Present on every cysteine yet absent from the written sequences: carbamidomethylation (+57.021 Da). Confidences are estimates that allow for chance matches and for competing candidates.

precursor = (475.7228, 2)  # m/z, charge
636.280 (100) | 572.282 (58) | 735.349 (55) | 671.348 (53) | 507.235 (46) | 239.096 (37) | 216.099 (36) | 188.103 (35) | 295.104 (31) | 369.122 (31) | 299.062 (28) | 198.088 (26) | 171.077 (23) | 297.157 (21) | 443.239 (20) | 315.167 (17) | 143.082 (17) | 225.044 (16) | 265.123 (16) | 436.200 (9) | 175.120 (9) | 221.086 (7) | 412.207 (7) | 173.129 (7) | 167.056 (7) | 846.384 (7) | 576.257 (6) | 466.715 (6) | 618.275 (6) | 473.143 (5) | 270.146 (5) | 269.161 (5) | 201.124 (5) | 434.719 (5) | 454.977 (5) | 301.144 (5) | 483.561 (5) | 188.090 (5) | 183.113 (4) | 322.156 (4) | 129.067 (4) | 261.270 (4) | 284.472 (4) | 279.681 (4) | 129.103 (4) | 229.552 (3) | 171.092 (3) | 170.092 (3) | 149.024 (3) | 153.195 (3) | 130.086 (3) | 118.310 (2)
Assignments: y1 175.120, y2 322.156, y3 436.200, y4 507.235, y5 636.280, y6 735.349, b2 216.099, b3 315.167, y4-CH4SO 443.239, y5-CH4SO 572.282, y5-H2O 618.275, y6-CH4SO 671.348, b2-H2O 198.088, b3-H2O 297.157, a2 188.103, precursor-H2O^2+ 466.715, internal TV-CO 173.129, internal TV-H2O 183.113, internal TV 201.124
Likeliest peptide: NTVEANM[Oxidation]R
Estimated confidence: 0.99
Modified residues: oxidation on M7
Precursor mass error: +2.4 ppm
Explained intensity: 62%
Bonds covered: 6 of 7
From protein: Glutamate--cysteine ligase catalytic subunit (GCLC, P48506)
Organism: Homo sapiens
Precursor neutral mass: 949.431 Da
Order not fixed by the main ion series: N1-T2

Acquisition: The sample originates from Homo sapiens. Ion dissociation was performed by HCD.